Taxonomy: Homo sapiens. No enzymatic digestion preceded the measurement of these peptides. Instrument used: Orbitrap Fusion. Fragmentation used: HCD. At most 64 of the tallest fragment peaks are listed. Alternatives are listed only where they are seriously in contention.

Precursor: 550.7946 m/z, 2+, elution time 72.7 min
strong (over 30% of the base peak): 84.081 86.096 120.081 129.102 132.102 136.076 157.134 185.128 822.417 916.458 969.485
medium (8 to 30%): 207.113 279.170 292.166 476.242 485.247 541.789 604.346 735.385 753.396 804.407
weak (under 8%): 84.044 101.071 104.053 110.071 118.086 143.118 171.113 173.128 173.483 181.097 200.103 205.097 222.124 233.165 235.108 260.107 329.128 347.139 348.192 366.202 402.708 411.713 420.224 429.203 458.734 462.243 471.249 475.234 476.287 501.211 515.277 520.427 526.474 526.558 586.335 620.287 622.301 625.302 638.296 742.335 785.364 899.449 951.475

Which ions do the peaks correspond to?
84.04: Imm-Q-NH3, 84.08: Imm-K-NH3, 86.10: Imm-L/I, 101.07: Imm-Q, 104.05: Imm-M, 120.08: Imm-F, 132.10: y1, 136.08: Imm-Y, 157.13: a2, 185.13: b2, 207.11: internal-SF-CO, 235.11: internal-SF, 260.11: internal-QM, 279.17: y2, 292.17: internal-YK, 329.13: internal-QMS-H2O, 347.14: internal-QMS, 348.19: b3, 366.20: y3, 402.71: b7-H2O++, 411.71: b7++, 420.22: internal-YKQ, 458.73: y7++, 475.23: internal-KQMS, 476.24: b8-H2O++, 476.29: b4, 485.25: b8++, 515.28: y8++, 541.79: precursor-H2O++, 586.34: b5-H2O, 604.35: b5, 625.30: y5, 735.39: b6, 753.40: y6, 804.41: b7-H2O, 822.42: b7, 916.46: y7, 951.48: b8-H2O, 969.49: b8

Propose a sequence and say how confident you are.
ALYKQMSFL
ID confidence: 0.99

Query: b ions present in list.
b2, b3, b4, b5, b6, b7 and b8.